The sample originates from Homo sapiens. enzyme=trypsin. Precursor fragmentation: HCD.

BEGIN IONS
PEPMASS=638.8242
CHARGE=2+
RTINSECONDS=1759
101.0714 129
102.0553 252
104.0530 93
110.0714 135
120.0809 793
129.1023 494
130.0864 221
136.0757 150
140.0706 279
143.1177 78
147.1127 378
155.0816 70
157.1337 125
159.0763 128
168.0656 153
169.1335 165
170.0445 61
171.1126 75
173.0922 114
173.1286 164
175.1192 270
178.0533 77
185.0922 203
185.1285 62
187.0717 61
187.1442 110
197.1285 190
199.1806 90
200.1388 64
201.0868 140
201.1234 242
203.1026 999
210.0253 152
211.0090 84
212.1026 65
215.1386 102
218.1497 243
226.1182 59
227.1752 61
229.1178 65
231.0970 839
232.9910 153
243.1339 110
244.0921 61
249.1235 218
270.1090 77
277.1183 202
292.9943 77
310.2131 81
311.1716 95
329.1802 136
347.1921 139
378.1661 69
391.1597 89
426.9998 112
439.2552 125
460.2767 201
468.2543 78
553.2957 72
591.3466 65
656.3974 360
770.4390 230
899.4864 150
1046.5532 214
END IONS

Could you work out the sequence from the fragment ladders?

The precursor appears at m/z 638.8242 with charge 2+; its neutral mass is 1275.634 Da.

y series, C-terminal residue first, counted from water plus a proton (19.018):
y1 147.1127: +128.0949 = K
y2 218.1497: +71.0370 = A
y3 347.1921: +129.0424 = E
y4 460.2767: +113.0846 = L/I
y6 656.3974: +196.1207 = maybe P + V; order not shown
y7 770.4390: +114.0416 = N
y8 899.4864: +129.0474 = E
y9 1046.5532: +147.0668 = F
Beyond the last y ion, up to the whole peptide (MH+): 230.09 = maybe E + T; order not shown

b ladder as read from the N-terminus, with a proton (1.007) as the base:
b2 231.0970: +230.0897 = maybe E + T, or M + V; order not shown
b3 378.1661: +147.0691 = F

What the steps support is [230.0897 Da]FEN[196.1207 Da]LEAK; they leave the rest open. Read L as L or I.

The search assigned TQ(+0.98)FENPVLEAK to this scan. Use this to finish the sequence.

230.0897 Da is TQ(+0.98), whose residues add up to 230.090.
196.1207 Da is PV, whose residues add up to 196.121.
Its calculated mass is 1275.635 Da, and the precursor gives 1275.634.

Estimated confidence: 99%
Peak identities: 203.1026 [a2] | 231.0970 [b2] | 120.0809 [imm(F)] | 129.1023 [y1-H2O] | 147.1127 [y1] | 656.3974 [y6] | 102.0553 [imm(E)] | 218.1497 [y2] | 201.1234 [y2-NH3] | 770.4390 [y7] | 130.0864 [y1-NH3] | 249.1235 [Q(+0.98)F-CO internal] | 1046.5532 [y9] | 277.1183 [Q(+0.98)F internal] | 460.2767 [y4] | 197.1285 [PV internal] | 169.1335 [PV-CO internal] | 899.4864 [y8] | 201.0868 [EA internal] | 347.1921 [y3] | 329.1802 [y3-H2O] | 439.2552 [PVLE internal] | 173.0922 [EA-CO internal] | 243.1339 [LE internal] | 215.1386 [LE-CO internal] | 311.1716 [NPV internal] | 391.1597 [FEN internal] | 310.2131 [PVL internal] | 378.1661 [b3] | 212.1026 [NP internal] | 200.1388 [y2-H2O] | 244.0921 [EN internal]